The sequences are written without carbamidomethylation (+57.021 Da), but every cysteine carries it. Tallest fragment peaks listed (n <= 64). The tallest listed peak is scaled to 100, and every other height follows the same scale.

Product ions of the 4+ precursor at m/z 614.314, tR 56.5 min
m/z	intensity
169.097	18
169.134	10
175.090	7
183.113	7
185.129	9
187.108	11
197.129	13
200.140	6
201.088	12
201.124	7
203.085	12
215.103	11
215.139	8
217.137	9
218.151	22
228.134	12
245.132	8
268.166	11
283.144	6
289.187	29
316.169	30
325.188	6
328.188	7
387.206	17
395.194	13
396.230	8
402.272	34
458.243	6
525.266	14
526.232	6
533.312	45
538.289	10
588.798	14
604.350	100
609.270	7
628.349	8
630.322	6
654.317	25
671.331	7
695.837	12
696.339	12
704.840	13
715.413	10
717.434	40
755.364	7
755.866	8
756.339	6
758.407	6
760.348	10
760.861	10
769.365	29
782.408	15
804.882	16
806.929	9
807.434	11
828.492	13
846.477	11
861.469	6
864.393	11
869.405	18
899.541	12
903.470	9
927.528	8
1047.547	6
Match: APVQEEKPPAEMTEAEIAMLAAK
Certainty: 0.98
Modified residues: none; Theoretical neutral mass: 2453.2182 Da; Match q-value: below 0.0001; Order not fixed by the main ion series: A1-P2, Q4-E5, P8-A10, M12-T13, A22-K23
Annotation:
169.097	18	b2
169.134	10	internal PV-CO
175.090	7	internal AM-CO
183.113	7	none
185.129	9	internal IA
187.108	11	none
197.129	13	internal PV
200.140	6	y2-H2O
201.088	12	internal AE
201.124	7	y2-NH3
203.085	12	internal AM
215.103	11	none
215.139	8	none
217.137	9	internal ML-CO
218.151	22	y2
228.134	12	internal VQ
245.132	8	internal ML
268.166	11	b3
283.144	6	none
289.187	29	y3
316.169	30	internal IAM
325.188	6	internal PVQ
328.188	7	none
387.206	17	internal AMLA
395.194	13	internal PPAE
396.230	8	none
402.272	34	y4
458.243	6	none
525.266	14	b5
526.232	6	internal PPAEM
533.312	45	y5
538.289	10	none
588.798	14	b11++
604.350	100	y6
609.270	7	none
628.349	8	none
630.322	6	none
654.317	25	b6
671.331	7	none
695.837	12	b13-H2O++
696.339	12	b13-H2O++ isotope
704.840	13	b13++
715.413	10	none
717.434	40	y7
755.364	7	none
755.866	8	none
756.339	6	none
758.407	6	none
760.348	10	none
760.861	10	none
769.365	29	b14++
782.408	15	b7
804.882	16	b15++
806.929	9	none
807.434	11	none
828.492	13	none
846.477	11	y8
861.469	6	none
864.393	11	none
869.405	18	b16++
899.541	12	none
903.470	9	none
927.528	8	none
1047.547	6	b10

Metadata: Digest: trypsin. The spectra were recorded with HCD fragmentation.